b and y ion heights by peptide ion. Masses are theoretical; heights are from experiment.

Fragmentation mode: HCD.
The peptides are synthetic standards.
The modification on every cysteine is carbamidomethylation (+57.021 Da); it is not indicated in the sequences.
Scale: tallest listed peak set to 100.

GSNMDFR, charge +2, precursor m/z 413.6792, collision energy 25
145.061 24 b2
175.119 15 y1
259.104 11 b3
322.187 100 y2
341.652 8 y5 2+
385.169 2 y6 2+
437.214 58 y3
568.255 44 y4
682.298 63 y5
769.330 2 y6

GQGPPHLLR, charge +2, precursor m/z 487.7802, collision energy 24
175.119 12 y1
186.087 33 b2
243.109 13 b3
269.677 1 y4 2+
288.203 10 y2
318.203 3 y5 2+
340.162 2 b4
366.729 59 y6 2+
395.240 100 y7 2+
401.287 9 y3
459.269 4 y8 2+
538.346 8 y4
574.273 4 b6
635.399 32 y5
687.357 7 b7
732.452 26 y6
789.473 84 y7
800.441 8 b8

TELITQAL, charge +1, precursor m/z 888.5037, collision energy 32
132.102 8 y1
231.098 76 b2
331.198 10 y3
344.182 100 b3
432.245 11 y4
457.266 13 b4
558.313 10 b5
757.409 10 b7

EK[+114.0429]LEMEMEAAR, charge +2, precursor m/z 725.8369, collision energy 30
175.119 9 y1
246.156 6 y2
317.193 13 y3
372.188 16 b2
446.236 13 y4
485.272 14 b3
503.223 1 b7 2+
540.247 1 y9 2+
577.276 24 y5
661.316 8 y10 2+
706.319 35 y6
837.359 62 y7
966.402 85 y8
1005.438 1 b7
1079.486 100 y9